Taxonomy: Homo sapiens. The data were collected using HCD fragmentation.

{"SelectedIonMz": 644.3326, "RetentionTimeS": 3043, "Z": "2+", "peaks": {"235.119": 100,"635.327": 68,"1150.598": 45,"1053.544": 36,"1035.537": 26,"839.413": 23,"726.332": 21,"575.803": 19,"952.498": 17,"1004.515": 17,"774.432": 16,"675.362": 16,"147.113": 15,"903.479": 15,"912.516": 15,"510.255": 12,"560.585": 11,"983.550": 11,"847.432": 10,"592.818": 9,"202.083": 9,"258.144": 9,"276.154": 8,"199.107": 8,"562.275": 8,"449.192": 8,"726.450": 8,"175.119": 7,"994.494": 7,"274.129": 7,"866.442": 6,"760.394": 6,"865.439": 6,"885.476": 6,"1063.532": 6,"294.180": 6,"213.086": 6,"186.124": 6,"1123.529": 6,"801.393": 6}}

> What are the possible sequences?
HPTIISESFQ(+0.98)K 99%

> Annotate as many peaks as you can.
- b_2, 235.119
- precursor-H2O 2+, 635.327
- y_10, 1150.598
- y_9, 1053.544
- y_9-H2O, 1035.537
- y_7, 839.413
- y_6, 726.332
- y_10 2+, 575.803
- y_8, 952.498
- y_1, 147.113
- y_4, 510.255
- b_8-H2O, 847.432
- y_2-H2O, 258.144
- y_2, 276.154
- internal PT, 199.107
- b_10-H2O 2+, 562.275
- b_9-H2O, 994.494
- b_8 isotope, 866.442
- b_7-H2O, 760.394
- b_8, 865.439

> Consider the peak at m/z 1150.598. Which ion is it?
m/z 1150.598 is identified as y_10, representing the last 10 residues (PTIISESFQK), charge 1+.

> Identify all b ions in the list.
b2 and b8.

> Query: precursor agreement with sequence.
The error is 0.0 ppm, given a calculated m/z of 644.3326.